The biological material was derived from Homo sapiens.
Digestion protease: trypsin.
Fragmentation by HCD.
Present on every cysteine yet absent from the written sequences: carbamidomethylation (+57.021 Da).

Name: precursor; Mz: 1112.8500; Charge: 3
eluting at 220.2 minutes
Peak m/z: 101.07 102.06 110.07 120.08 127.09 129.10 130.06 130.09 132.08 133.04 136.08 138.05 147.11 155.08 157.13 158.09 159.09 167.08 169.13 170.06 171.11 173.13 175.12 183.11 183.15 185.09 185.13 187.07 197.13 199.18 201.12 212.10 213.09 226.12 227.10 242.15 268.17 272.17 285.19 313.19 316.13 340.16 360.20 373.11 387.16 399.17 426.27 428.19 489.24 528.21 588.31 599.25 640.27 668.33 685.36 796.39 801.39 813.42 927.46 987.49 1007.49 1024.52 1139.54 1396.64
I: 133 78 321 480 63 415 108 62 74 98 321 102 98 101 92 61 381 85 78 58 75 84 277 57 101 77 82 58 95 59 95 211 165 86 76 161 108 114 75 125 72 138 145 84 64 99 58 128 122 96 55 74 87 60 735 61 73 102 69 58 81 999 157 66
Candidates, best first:
#1 ALGALVDNCAPGLCPDWEAWDPNQPVENAR at M+1 (90%)
Modifications: only the fixed ones
Elemental formula: C144H215N41O47S2
Bonds covered: 14 of 29
From protein: Filamin-C (FLNC, Q14315)
Position in protein: 190-219
Observed mass: 3335.528 Da (M+1 peak)
Residues whose order the peaks leave open: A1-L2, V6-G12, L13-E18, A19-D21, N28-A29
Fragment matches: 101.07 is imm Q, 102.06 is imm E, 127.09 is int PG-CO, 133.04 is imm C(cam), 155.08 is int PG, 157.13 is a(2)+, 158.09 is y(1)-NH3+, 159.09 is imm W, 169.13 is int PV-CO, 171.11 is int LG, 175.12 is y(1)+, 185.09 is int PD-CO, 185.13 is b(2)+, 197.13 is int PV, 212.10 is int PN, 213.09 is int PD, 226.12 is int QP, 242.15 is b(3)+, 268.17 is int PGL, 285.19 is a(4)+, 313.19 is b(4)+, 316.13 is int WE, 340.16 is int PNQ, 360.20 is y(3)+, 373.11 is int CPD, 387.16 is int WEA, 399.17 is int PDW, 426.27 is b(5)+, 428.19 is int PGLC, 489.24 is y(4)+, 528.21 is int PDWE, 588.31 is y(5)+, 599.25 is int PDWEA, 640.27 is int PGLCPD, 668.33 is y(6)-NH3+, 685.36 is y(6)+, 796.39 is y(7)-NH3+, 813.42 is y(7)+, 927.46 is y(8)+, 1007.49 is y(9)-NH3+, 1024.52 is y(9)+, 1139.54 is b(12)+, 1396.64 is y(12)+